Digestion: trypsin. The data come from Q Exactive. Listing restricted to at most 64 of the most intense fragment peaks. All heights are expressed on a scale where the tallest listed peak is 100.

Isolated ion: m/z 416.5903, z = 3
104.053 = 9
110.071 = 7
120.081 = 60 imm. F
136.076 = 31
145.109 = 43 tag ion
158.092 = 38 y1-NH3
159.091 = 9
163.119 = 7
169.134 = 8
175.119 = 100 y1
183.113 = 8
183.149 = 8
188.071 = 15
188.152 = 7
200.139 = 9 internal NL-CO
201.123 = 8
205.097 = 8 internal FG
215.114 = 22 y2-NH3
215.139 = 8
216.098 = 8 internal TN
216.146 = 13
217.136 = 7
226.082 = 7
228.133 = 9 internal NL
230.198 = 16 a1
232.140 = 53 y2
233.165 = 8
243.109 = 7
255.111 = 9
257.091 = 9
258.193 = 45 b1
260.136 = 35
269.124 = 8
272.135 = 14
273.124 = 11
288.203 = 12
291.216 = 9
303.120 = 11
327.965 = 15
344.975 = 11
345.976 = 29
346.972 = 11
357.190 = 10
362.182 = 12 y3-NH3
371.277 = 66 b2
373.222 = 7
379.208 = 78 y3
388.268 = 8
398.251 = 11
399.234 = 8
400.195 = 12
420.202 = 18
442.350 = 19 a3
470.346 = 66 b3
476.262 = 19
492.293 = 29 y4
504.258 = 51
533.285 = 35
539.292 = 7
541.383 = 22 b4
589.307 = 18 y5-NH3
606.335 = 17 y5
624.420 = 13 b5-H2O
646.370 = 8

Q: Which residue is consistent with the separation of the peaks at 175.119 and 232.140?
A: They sit 57.021 apart, and that matches glycine (G) (residue mass 57.021).

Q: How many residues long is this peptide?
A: 10 residues.

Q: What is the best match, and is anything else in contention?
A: (itraq4)-ILVATNLFGR (99%)

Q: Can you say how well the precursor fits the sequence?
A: Using the theoretical m/z of 416.5913, one obtains an error of -2.3 ppm.

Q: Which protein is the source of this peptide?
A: ATP-dependent RNA helicase DDX39A (Ddx39a, Q8VDW0), residues 339 to 348 (other genes whose proteins hold it: 1).